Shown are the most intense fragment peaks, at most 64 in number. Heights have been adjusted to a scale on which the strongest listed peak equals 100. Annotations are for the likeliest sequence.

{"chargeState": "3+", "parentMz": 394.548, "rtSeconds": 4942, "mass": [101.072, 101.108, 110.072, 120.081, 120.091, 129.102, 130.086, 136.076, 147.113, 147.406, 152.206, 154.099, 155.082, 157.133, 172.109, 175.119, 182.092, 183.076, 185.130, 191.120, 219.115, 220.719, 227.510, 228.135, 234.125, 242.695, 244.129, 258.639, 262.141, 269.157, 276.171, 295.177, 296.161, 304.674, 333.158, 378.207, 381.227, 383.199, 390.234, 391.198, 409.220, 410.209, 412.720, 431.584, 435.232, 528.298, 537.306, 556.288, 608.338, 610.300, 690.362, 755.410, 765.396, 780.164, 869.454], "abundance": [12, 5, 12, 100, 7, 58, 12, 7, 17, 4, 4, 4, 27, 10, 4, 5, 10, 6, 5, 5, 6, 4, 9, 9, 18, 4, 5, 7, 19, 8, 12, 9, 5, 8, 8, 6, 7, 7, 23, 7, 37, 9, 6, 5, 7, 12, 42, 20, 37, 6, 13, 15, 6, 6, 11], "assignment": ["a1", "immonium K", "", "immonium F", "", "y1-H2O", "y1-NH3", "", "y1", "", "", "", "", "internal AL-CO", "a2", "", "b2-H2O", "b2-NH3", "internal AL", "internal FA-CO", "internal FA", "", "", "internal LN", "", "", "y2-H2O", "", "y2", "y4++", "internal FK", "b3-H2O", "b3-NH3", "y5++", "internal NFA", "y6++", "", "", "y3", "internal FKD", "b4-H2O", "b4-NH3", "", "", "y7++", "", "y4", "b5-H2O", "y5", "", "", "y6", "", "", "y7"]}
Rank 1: QALNFAFKDK
P(correct): 99%
Also possible: none in contention
Mods: none | Elemental formula: C55H84N14O15 | Calculated monoisotopic mass: 1180.6241 Da | Bonds covered: 7 of 9 | Measured neutral mass: 1180.622 Da

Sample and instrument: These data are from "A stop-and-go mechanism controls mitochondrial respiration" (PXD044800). Sample source (organism): Saccharomyces cerevisiae. Sample details: material: mitochondria. Enzymatic digestion was performed using trypsin. What were the spectra measured on? Orbitrap Exploris 480.